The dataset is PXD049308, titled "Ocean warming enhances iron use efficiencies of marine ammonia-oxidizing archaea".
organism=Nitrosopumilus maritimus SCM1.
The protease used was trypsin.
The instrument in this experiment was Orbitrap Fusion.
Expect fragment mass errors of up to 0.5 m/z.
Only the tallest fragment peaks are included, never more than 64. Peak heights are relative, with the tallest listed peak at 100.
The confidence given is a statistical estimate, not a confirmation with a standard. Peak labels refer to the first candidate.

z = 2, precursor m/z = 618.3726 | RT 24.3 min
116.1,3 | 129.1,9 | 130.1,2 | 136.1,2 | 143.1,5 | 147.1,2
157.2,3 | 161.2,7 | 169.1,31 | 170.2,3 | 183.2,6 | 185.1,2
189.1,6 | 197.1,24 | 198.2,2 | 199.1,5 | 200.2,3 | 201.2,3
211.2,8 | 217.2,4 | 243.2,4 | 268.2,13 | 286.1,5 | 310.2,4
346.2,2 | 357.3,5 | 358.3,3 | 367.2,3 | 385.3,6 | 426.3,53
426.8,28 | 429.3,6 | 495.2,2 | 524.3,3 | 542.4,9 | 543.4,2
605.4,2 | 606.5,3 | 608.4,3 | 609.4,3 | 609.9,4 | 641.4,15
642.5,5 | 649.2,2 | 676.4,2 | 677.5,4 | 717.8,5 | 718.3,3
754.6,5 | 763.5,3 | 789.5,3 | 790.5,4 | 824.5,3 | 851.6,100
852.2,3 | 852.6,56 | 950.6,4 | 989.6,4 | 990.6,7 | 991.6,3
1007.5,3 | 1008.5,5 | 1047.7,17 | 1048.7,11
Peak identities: y1-H2O (129.1); y1 (147.1); a2 (161.2); b2 (189.1); b3-H2O (268.2); b3 (286.1); a4 (357.3); b4-H2O (367.2); b4 (385.3); y9(2+) (426.3); y5 (429.3); y6 (542.4); y6+i (543.4); precursor-H2O(2+) (609.4); y7 (641.4); y7+i (642.5); b7-H2O (676.4); y8 (754.6); b8-H2O (789.5); y9 (851.6); y10 (950.6); y11 (1047.7); y11+i (1048.7)
Assignment: STPVPIVIAGGPK
Certainty: high, 99%
Monoisotopic mass: 1234.7285 Da
Precursor mass error: +1.7 ppm
Share of listed intensity explained: 52%
Bond coverage: 8 of 12
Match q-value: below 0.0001
Stretches of unproven order: S1-T2, A9-P12